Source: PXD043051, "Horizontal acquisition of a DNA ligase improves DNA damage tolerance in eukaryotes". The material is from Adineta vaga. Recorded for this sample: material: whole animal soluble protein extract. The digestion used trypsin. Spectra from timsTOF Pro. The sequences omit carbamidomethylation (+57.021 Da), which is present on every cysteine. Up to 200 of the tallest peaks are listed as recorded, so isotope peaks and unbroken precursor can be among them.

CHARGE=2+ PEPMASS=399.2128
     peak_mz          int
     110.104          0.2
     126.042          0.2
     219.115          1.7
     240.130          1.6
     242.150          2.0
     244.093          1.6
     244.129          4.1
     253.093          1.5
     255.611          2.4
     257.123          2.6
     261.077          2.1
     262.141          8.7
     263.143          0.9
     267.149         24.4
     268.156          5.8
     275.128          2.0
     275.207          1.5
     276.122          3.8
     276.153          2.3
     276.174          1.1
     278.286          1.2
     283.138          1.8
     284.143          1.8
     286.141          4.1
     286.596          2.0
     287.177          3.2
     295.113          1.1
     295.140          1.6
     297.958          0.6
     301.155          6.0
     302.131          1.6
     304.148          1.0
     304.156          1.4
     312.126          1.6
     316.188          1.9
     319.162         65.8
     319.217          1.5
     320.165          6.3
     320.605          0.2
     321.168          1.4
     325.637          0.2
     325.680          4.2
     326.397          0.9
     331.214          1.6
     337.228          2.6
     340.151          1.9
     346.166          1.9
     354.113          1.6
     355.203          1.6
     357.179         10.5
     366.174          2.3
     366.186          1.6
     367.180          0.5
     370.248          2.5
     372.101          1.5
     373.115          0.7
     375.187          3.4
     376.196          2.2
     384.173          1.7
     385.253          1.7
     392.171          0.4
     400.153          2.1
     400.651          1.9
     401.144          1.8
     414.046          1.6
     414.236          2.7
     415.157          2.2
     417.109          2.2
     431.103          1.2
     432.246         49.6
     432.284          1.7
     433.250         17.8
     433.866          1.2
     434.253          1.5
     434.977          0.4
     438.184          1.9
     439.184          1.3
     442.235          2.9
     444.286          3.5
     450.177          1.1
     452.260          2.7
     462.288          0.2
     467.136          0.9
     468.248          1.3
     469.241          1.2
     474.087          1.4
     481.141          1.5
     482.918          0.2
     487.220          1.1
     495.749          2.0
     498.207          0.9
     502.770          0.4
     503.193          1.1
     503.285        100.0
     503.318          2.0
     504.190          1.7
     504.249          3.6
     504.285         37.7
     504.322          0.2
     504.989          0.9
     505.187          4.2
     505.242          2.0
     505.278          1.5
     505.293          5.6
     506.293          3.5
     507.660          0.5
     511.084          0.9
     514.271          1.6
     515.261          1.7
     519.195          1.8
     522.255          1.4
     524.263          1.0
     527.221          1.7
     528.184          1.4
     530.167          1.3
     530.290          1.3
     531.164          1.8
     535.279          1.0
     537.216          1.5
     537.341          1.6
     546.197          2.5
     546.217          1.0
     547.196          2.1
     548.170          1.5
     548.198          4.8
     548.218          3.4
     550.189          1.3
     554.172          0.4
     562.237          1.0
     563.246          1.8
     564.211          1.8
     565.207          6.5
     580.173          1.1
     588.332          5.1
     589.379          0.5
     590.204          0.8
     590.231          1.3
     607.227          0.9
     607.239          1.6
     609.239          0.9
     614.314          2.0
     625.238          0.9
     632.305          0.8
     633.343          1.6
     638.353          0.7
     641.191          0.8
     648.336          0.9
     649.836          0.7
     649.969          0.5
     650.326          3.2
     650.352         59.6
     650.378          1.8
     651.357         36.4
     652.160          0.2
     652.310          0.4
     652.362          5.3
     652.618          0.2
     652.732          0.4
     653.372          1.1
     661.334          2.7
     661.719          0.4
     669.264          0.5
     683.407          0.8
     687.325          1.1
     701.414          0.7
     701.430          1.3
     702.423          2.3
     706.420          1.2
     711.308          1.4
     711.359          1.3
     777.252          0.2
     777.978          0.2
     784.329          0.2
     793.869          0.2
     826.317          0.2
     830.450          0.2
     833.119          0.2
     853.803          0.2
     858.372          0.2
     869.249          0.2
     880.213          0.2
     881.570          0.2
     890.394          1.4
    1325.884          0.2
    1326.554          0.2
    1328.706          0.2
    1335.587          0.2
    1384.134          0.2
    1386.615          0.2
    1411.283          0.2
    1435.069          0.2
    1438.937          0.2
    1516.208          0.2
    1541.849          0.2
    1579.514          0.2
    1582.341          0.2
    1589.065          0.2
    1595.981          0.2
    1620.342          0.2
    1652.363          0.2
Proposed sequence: FFAIGDK
Probability correct: 98%
PTMs: none
Cleavages seen: 5 of 6
Annotated peaks: int. FA 219.12, int. AIG 242.15, y2-H2O 244.13, y2 262.14, y2 13C 263.14, a2 267.15, int. IGD 286.14, y3-H2O 301.16, y3 319.16, y3 13C 320.17, y3 13C2 321.17, y6^2 325.68, int. AIGD 357.18, b3 366.19, y4-H2O 414.24, y4 432.25, y4 13C 433.25, y4 13C2 434.25, y5 503.29, y6 650.35, y6 13C 651.36, y6 13C2 652.36